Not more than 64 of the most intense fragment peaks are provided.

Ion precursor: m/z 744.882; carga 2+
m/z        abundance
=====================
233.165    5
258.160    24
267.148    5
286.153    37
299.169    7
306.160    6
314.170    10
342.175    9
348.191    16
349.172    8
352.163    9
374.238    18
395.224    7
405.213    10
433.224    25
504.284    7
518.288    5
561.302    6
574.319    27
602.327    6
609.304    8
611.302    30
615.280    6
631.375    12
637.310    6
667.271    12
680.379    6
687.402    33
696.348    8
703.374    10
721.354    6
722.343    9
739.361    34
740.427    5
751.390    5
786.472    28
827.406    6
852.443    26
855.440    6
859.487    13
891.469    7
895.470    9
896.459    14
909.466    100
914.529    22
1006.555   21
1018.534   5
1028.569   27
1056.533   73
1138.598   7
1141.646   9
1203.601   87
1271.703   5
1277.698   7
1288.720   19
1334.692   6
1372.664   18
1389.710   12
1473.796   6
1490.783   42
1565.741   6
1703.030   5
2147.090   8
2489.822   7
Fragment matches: y3 +DSK at 349.172, y5 +YV at 611.302, y6 +Q at 739.361, y7 +L at 852.443, y8 +G at 909.466, y9 +F at 1056.533, y10 +F at 1203.601, b2 +VW at 286.153, b3 +F at 433.224, b5 +FG at 637.310, y6-H2O at 721.354, y11-NH3 at 1372.664, a2 at 258.160, internal GLQ at 299.169, internal FFG at 352.163, internal LQY at 405.213, internal LQYV at 504.284
Likeliest peptide: VWFFGLQYVDSK (very high, 99%)
PTMs: none
Molecular formula: C74H101N15O18
Share of listed intensity explained: 49%
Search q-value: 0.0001
Protein: Radixin (Rdx, P26043)
Location: 42-53
Neutral mass: 1487.749 Da
Order taken from the database: V1-W2, Y8-V9, D10-K12

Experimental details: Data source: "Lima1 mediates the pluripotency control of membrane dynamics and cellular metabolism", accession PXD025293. Sample source (organism): Mus musculus. The sample: treatment: proximity-dependent biotinylation of Lima1 interactors; extract: anti-biotin antibody enrichment of biotinylated peptides. Digestion protease: trypsin. Acquired on timsTOF Pro. Fragment peaks have been charge-reduced to 1+ wherever their charge could be determined.